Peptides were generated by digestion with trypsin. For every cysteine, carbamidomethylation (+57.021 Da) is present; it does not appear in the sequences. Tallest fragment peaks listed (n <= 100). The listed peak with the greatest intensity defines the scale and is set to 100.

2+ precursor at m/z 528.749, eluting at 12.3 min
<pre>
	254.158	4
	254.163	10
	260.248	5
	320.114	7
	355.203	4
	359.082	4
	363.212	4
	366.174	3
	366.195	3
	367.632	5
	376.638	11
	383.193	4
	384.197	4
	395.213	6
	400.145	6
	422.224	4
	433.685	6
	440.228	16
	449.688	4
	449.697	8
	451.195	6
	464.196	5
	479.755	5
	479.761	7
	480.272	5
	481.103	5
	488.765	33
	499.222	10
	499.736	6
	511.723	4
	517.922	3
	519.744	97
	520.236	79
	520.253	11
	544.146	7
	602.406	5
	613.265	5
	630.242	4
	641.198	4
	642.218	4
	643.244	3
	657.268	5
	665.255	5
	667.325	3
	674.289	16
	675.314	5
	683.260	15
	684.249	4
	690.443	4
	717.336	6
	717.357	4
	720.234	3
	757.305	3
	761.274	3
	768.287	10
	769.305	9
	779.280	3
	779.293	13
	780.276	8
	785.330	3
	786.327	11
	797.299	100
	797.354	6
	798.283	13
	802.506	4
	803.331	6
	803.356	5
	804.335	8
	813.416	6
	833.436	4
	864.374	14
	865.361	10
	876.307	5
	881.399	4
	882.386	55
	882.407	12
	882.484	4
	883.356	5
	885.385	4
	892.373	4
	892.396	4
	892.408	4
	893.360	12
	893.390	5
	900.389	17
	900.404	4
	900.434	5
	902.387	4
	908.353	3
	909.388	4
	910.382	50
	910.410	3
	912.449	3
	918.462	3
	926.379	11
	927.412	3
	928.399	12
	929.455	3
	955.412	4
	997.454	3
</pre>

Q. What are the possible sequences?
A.
1. RPEGY(ph)NLK (99%)

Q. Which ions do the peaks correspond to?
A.
- b2, 254.163
- a3, 355.203
- b3-NH3, 366.174
- b4, 440.228
- prec-H3PO4++, 479.761
- prec-H2O++, 519.744
- prec-NH3++, 520.236
- internal-EGY(ph)N, 544.146
- internal-PEGY(ph)N, 641.198
- y5-NH3, 657.268
- b5-H2O, 665.255
- y5, 674.289
- b5, 683.260
- a6, 769.305
- b6-H2O, 779.293
- b6-NH3, 780.276
- y6-H2O, 785.330
- b6, 797.299
- y6, 803.331
- y7-H2O, 882.386
- y7-NH3, 883.356
- b7-H2O, 892.373
- b7-NH3, 893.360
- y7, 900.389
- b7, 910.382

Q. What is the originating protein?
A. Serine/threonine-protein phosphatase 2A 55 kDa regulatory subunit B gamma isoform (PPP2R2C, Q9Y2T4), residues 126 to 133 (not unique: other genes encoding it, 2).

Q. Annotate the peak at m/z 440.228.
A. m/z 440.228 is identified as b4, representing the first 4 residues (RPEG), charge 1+.